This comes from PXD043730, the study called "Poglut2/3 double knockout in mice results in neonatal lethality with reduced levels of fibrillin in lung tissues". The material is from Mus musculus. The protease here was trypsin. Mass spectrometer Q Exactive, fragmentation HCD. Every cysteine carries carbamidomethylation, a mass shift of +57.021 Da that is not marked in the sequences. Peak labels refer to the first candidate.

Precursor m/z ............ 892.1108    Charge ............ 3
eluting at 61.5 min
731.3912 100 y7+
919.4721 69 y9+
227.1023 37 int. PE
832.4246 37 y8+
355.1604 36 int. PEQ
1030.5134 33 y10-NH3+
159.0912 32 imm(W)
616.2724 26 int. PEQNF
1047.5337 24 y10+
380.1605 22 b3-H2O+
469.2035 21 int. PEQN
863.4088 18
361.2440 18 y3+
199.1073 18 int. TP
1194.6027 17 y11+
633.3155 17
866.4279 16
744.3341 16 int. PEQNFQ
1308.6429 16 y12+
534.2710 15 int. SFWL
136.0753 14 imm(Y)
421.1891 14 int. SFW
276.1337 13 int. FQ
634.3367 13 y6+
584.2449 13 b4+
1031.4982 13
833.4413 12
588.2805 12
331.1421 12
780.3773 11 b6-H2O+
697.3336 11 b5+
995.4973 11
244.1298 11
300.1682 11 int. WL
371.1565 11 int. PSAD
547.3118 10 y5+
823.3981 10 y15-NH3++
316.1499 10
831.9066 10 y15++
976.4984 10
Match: YSFWLTTIPEQNFQSTPSADTLK
Confidence: 0.99
Other possibilities: nothing close
Modifications: none; Elemental formula: C123H180N28O39; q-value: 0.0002; Source protein: Collagen alpha-2(IV) chain (Col4a2, P08122); Order not shown by the fragments: Y1-W4, T6-I8, P9-Q11, A19-D20, T21-K23